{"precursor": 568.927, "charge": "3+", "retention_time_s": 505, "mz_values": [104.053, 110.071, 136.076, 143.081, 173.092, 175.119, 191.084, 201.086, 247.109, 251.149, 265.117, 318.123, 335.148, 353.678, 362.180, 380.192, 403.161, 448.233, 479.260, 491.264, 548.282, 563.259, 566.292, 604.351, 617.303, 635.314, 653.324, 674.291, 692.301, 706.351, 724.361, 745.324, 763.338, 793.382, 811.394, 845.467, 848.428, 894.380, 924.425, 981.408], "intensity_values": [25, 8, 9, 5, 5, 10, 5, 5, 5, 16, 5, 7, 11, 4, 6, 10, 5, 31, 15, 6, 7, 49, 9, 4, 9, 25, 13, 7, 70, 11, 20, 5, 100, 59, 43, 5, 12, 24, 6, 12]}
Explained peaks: y1+ +R (175.119); y2+ +C[+57.0215] (335.148); y3+ +L (448.233); y4+ +D (563.259); y5+ +E (692.301); y6+ +A (763.338); y7+ +M (894.380); y8+ +S (981.408); b2+ +HL (251.149); b3+ +E (380.192); b4+ +V (479.260); b5+ +S (566.292); b6+ +S (653.324); b7+ +A (724.361); b8+ +S (811.394); y2-NH3+ (318.123); y5-H2O+ (674.291); y6-H2O+ (745.324); b3-H2O+ (362.180); b5-H2O+ (548.282); b6-H2O+ (635.314); b7-H2O+ (706.351); b7-H2O++ (353.678); b8-H2O+ (793.382); b9-H2O+ (924.425); internal AE-CO (173.092); internal AE (201.086); Imm-M (104.053); Imm-H (110.071)
Suggested sequence: HLEVSSASMAEDLC[+57.0215]R (prob. 99%)
Theoretical neutral mass: 1703.7607 Da | Explained intensity: 90% | Backbone bonds with an ion: 13 of 14 | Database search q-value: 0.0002 | Observed mass: 1703.759 Da

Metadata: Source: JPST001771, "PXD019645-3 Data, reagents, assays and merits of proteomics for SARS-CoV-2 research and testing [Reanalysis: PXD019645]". Experimental condition: material: cells. Digestion of the proteins employed trypsin. MS/MS acquired on Orbitrap Fusion Lumos.